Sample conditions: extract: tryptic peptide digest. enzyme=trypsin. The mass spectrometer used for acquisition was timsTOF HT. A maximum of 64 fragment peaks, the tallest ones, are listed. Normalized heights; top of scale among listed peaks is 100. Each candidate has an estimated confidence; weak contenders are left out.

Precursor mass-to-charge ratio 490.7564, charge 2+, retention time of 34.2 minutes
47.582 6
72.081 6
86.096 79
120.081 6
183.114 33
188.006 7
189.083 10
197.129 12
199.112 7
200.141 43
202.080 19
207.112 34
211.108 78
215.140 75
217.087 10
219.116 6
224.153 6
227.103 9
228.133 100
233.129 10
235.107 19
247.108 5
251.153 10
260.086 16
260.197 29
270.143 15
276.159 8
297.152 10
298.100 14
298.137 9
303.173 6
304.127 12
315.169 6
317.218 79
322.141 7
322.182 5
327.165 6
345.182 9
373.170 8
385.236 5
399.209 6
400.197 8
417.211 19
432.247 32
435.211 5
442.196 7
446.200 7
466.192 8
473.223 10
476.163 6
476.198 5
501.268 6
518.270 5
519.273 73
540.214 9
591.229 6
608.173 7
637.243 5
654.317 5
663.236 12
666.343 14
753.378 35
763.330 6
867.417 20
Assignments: 260.197 y2, 317.218 y3, 432.247 y4, 519.273 y5, 666.343 y6, 753.378 y7, 867.417 y8, 228.133 b2, 315.169 b3, 501.268 y5-H2O, 211.108 b2-NH3, 297.152 b3-H2O, 298.137 b3-NH3, 200.141 a2, 207.112 int. SF-CO, 235.107 int. SF, 260.086 int. SDG, 304.127 int. SFS-H2O, 322.141 int. SFS, 373.170 int. SDGL, 86.096 immonium L/I, 120.081 immonium F
Ranked matches: {"LNSFSDGLK": 0.99}
Elemental formula: C43H69N11O15
Calculated monoisotopic mass: 979.4975 Da
Share of listed intensity explained: 62%
Measured neutral mass: 979.498 Da
Peptide ends: one end was not made by the enzyme
Order not fixed by the main ion series: L8-K9